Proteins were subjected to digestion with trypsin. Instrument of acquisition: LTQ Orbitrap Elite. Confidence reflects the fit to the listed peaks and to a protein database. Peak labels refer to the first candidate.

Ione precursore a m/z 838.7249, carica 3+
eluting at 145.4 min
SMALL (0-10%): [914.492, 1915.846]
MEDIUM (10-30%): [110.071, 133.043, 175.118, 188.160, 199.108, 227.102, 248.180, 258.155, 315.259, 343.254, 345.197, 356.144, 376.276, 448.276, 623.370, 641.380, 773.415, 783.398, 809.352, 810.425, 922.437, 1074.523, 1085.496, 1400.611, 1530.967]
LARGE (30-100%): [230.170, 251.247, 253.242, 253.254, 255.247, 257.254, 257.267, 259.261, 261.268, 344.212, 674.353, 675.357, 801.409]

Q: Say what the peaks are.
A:
175.118 y1
809.352 y7
922.437 y8
1085.496 y9
344.212 b1
641.380 b4
801.409 b5
914.492 b6
1074.523 b7
258.155 y2-H2O
623.370 b4-H2O
783.398 b5-H2O
773.415 a5
133.043 imm. C(cam)
230.170 intact tag

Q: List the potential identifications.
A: [TMT6plex]-NPLSC[Carbamidomethyl]LC[Carbamidomethyl]PEEYIGTTC[Carbamidomethyl]NTR
Reliability: confident, 99%
Next best: none in contention

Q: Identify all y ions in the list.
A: y1, y7, y8 and y9.

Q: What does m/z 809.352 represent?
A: m/z 809.352 corresponds to y7, i.e. the last 7 residues (GTTCNTR), charge 1+.